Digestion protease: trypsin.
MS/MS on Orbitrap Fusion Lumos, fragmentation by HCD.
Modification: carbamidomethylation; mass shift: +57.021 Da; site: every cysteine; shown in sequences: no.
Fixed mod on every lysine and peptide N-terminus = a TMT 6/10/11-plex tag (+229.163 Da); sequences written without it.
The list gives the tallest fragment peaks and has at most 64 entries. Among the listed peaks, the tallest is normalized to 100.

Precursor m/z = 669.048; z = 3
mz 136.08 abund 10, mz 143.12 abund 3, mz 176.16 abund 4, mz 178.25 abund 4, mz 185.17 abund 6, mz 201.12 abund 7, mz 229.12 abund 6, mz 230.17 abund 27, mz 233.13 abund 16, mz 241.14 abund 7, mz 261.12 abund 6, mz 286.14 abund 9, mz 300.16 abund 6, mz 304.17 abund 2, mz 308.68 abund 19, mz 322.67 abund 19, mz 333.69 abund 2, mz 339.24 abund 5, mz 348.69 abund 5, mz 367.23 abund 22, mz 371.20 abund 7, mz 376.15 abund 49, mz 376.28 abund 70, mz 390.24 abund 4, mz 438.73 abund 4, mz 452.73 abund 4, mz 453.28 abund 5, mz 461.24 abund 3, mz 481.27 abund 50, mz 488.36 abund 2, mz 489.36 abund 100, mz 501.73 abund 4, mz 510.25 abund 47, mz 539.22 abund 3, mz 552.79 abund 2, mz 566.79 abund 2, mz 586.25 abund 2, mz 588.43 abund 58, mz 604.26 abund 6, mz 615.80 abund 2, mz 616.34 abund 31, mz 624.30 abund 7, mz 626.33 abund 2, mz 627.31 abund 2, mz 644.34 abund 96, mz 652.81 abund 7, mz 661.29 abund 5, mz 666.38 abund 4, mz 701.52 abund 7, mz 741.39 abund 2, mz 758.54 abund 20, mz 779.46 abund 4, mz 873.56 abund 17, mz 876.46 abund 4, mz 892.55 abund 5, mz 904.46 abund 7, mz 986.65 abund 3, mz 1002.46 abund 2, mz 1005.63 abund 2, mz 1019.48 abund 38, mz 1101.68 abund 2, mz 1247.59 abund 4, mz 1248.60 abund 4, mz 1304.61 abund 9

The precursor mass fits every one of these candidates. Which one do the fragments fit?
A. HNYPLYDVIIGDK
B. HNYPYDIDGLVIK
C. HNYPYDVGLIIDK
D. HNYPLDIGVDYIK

Pick B, HNYPYDIDGLVIK.

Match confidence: high, 99%
Interpreted peaks: 376.28 = y1 | 489.36 = y2 | 588.43 = y3 | 701.52 = y4 | 758.54 = y5 | 873.56 = y6 | 986.65 = y7 | 1101.68 = y8 | 367.23 = b1 | 481.27 = b2 | 241.14 = b2^2 | 644.34 = b3 | 322.67 = b3^2 | 741.39 = b4 | 371.20 = b4^2 | 904.46 = b5 | 452.73 = b5^2 | 1019.48 = b6 | 510.25 = b6^2 | 566.79 = b7^2 | 1247.59 = b8 | 624.30 = b8^2 | 1304.61 = b9 | 652.81 = b9^2 | 626.33 = b3-H2O | 627.31 = b3-NH3 | 1002.46 = b6-NH3 | 501.73 = b6-NH3^2 | 339.24 = a1 | 453.28 = a2 | 616.34 = a3 | 876.46 = a5 | 201.12 = internal-DI-CO | 229.12 = internal-DI | 233.13 = internal-YP-CO | 261.12 = internal-YP | 286.14 = internal-IDG | 376.15 = internal-PYD | 539.22 = internal-YPYD | 604.26 = internal-PYDID | 661.29 = internal-PYDIDG | 136.08 = imm(Y) | 230.17 = tag ion | 1248.60 = b8 isotope